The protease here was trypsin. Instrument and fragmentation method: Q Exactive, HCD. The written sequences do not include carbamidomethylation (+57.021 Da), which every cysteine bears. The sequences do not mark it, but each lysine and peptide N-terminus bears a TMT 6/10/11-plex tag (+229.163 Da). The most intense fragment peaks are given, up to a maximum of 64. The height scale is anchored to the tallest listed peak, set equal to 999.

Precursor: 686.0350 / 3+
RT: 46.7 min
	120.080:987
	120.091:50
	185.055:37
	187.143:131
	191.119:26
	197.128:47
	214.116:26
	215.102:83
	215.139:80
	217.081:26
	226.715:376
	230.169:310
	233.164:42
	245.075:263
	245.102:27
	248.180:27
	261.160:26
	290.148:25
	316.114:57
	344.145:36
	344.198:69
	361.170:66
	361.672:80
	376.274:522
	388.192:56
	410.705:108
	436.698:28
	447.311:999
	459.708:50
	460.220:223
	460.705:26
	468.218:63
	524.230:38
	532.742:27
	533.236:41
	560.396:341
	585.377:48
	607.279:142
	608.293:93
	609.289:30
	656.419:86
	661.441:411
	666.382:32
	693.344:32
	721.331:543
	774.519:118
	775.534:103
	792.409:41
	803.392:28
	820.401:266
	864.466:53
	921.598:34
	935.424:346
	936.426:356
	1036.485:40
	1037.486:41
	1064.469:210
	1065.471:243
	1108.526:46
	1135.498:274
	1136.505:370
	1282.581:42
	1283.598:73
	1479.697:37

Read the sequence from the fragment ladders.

Converting the precursor at m/z 686.0350 (3+) to neutral mass gives 2055.083 Da.

y ladder as read from the C-terminus, with water plus a proton (19.018) as the base:
y1 376.274: +357.256 = K(+229.16)
y2 447.311: +71.037 = A
y3 560.396: +113.085 = L/I
y4 661.441: +101.045 = T
y5 774.519: +113.078 = L/I
y6 921.598: +147.079 = F
Subtract the last y ion from the whole peptide (MH+): 1134.49 = an unresolved gap

The b ions, taken from the N-terminus, build up from a proton (1.007):
b2 460.220: +459.213 = a mass that would fit D + D, after taking off the terminal +229.16
b3 607.279: +147.059 = F
b4 721.331: +114.052 = N
b5 820.401: +99.070 = V
b6 935.424: +115.023 = D
b7 1064.469: +129.045 = E
b8 1135.498: +71.029 = A
b9 1282.581: +147.083 = F

Partial sequence: <459.213>FNVDEAFLTLAK. L = Leu or Ile.

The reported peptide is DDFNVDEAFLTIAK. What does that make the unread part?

[TMT6plex]-DD weighs 459.217, for the gap of 459.213.
Whole peptide: calculated 2055.093 Da, measured 2055.083.

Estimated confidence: confident
Explained peaks: 120.08 imm F, 187.14 int. LT-CO, 197.13 int. LT-H2O, 214.12 int. NV, 215.10 int. VD, 215.14 int. LT, 217.08 int. DE-CO, 230.17 whole tag, 233.16 int. FL-CO, 245.08 int. DE, 261.16 int. FL, 316.11 int. DEA, 344.15 int. VDE, 376.27 y1, 447.31 y2, 460.22 b2, 560.40 y3, 607.28 b3, 608.29 b3 M+1, 609.29 b3 M+2, 661.44 y4, 693.34 a4, 721.33 b4, 774.52 y5, 775.53 y5 M+1, 792.41 a5, 820.40 b5, 921.60 y6, 935.42 b6, 936.43 b6 M+1, 1036.49 a7, 1037.49 a7 M+1, 1064.47 b7, 1065.47 b7 M+1, 1135.50 b8, 1136.51 b8 M+1, 1282.58 b9, 1479.70 b11-NH3